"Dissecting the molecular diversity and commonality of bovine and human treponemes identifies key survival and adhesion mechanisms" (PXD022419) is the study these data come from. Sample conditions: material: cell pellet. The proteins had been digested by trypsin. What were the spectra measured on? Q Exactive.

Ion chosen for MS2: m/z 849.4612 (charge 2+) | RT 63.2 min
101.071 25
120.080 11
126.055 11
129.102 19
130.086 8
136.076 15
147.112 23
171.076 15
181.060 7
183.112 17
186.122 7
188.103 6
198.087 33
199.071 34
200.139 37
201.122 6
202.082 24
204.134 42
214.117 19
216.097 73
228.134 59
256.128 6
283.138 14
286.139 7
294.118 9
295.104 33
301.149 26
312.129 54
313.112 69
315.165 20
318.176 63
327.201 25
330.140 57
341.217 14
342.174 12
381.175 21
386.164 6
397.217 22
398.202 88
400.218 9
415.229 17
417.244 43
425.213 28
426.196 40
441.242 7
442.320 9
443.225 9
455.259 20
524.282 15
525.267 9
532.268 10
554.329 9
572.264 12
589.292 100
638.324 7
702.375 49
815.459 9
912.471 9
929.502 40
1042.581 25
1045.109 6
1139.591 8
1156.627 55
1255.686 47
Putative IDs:
- QSNIVNINLLGDVNGK 99%
Elemental formula: C72H124N22O25
Monoisotopic mass: 1696.9108 Da
Precursor error: -1.7 ppm
Backbone bonds with an ion: 14 of 15
From protein: ribose-phosphate diphosphokinase (HMPREF9195_00890, A0AA87NSQ1)
Measured neutral mass: 1696.908 Da
Order not shown by the fragments: Q1-S2
Ions assigned: 101.071 = a1 | 129.102 = y1-H2O | 130.086 = y1-NH3 | 147.112 = y1 | 186.122 = y2-H2O | 188.103 = a2 | 198.087 = b2-H2O | 199.071 = b2-NH3 | 200.139 = internal-NI-CO | 202.082 = internal-SN | 204.134 = y2 | 214.117 = internal-VN | 216.097 = b2 | 228.134 = internal-NI | 286.139 = internal-LGD | 301.149 = y3-NH3 | 312.129 = b3-H2O | 313.112 = b3-NH3 | 315.165 = internal-SNI | 318.176 = y3 | 327.201 = internal-NIV | 330.140 = b3 | 341.217 = internal-INL | 342.174 = internal-NIN | 386.164 = internal-GDVN | 400.218 = y4-NH3 | 415.229 = a4 | 417.244 = y4 | 425.213 = b4-H2O | 426.196 = b4-NH3 | 441.242 = internal-NIVN | 443.225 = b4 | 455.259 = internal-NINL | 524.282 = b5-H2O | 525.267 = b5-NH3 | 532.268 = y5 | 572.264 = y6-NH3 | 589.292 = y6 | 638.324 = b6-H2O | 702.375 = y7 | 815.459 = y8 | 912.471 = y9-NH3 | 929.502 = y9 | 1042.581 = y10 | 1139.591 = y11-NH3 | 1156.627 = y11 | 1255.686 = y12